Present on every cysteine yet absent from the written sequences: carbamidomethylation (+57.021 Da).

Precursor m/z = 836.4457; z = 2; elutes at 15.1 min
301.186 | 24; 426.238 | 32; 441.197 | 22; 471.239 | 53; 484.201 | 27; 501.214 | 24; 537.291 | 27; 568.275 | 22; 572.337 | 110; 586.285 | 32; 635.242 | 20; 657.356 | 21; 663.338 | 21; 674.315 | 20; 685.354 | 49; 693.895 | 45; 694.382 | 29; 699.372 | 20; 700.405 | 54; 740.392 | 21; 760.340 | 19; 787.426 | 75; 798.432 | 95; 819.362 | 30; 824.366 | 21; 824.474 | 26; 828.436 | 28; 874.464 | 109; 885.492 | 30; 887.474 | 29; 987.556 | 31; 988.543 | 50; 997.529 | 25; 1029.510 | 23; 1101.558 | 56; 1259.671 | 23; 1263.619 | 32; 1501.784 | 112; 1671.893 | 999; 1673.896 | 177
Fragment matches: y5 at 572.34, y7 at 700.41, y8 at 787.43, y9 at 874.46, y10 at 987.56, y14++ at 693.90, y15 at 1501.78, b6 at 586.29, b7 at 685.35, b8 at 798.43, b11 at 1029.51, b14++ at 663.34, b6-H2O at 568.28, a7 at 657.36, prec at 1671.89, internal PQVT at 426.24
Rank 1: GIDKGDVLSSGAPQVTK
Assignment confidence: 99%
Close rivals: none
Modified residues: none; Elemental formula: C71H122N20O26; Theoretical neutral mass: 1670.8839 Da; Precursor error: -4.2 ppm; Bonds covered: 10 of 16; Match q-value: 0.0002; Measured neutral mass: 1670.877 Da; Order taken from the database: G1-I2, K4-D6, P13-Q14, V15-K17

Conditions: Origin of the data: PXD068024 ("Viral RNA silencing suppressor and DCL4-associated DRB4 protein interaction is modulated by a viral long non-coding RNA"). The sample under study is from Nicotiana benthamiana. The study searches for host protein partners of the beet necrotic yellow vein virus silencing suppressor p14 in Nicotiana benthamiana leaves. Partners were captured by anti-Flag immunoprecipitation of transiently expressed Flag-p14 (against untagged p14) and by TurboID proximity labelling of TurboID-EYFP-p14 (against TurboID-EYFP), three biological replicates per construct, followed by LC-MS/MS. Sample details: material: leaf; treatment: TurboID-EYFP-p14 (bait); extract: streptavidin enrichment of biotinylated proteins; dose: 200 µM biotin; time: 40 h post-infiltration plus 6 h biotin; method: timsTOF Pro 2, DDA. Protein digestion was performed with trypsin.